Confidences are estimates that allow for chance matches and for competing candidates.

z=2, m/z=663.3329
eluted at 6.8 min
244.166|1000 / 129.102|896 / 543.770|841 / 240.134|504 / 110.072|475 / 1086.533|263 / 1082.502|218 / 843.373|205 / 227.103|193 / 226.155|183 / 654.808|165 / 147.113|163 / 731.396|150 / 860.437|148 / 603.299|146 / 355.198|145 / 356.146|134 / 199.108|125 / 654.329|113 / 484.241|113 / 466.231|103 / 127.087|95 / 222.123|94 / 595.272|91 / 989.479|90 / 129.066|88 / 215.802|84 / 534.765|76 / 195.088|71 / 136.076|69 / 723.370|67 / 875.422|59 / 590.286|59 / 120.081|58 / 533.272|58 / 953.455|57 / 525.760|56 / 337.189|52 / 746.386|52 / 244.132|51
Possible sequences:
#1 [-17.0265]-QKPEEKTEEPK, firm
Modifications: cyclisation to pyroglutamate on the N-terminus | Monoisotopic mass: 1324.6511 Da | Mass error: +0.1 ppm | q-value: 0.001 | From protein: Uncharacterized protein (HERILL_LOCUS12798, A0A7R8YZB4) | Observed mass: 1324.651 Da | Order not shown by the fragments: Q1-K2, T7-E8
Peak assignments:
y_1-18	129.102
y_1	147.113
PE-28 internal	199.108
b_2-18	222.123
y_2-18	226.155
PE internal	227.103
b_2	240.134
y_2	244.166
b_3	337.189
y_3-18	355.198
PEE internal	356.146
b_4	466.231
y_4-18	484.241
y_9-18^2+	534.765
y_9^2+	543.770
b_10^2+	590.286
b_5	595.272
y_5	603.299
precursor-18^2+	654.329
b_6	723.370
y_6	731.396
y_7	860.437
b_8	953.455
y_8	989.479
b_9	1082.502
y_9	1086.533

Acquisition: Organism: Hermetia illucens. Experimental condition: material: whole larvae; time: fifth-instar larvae, 24 h after challenge; treatment: untreated control; extract: 8 M urea lysate, ultrafiltration filtrate (peptides). Enzyme field: none; sample not digested. Fragmentation by HCD; spectra measured on Q Exactive HF-X.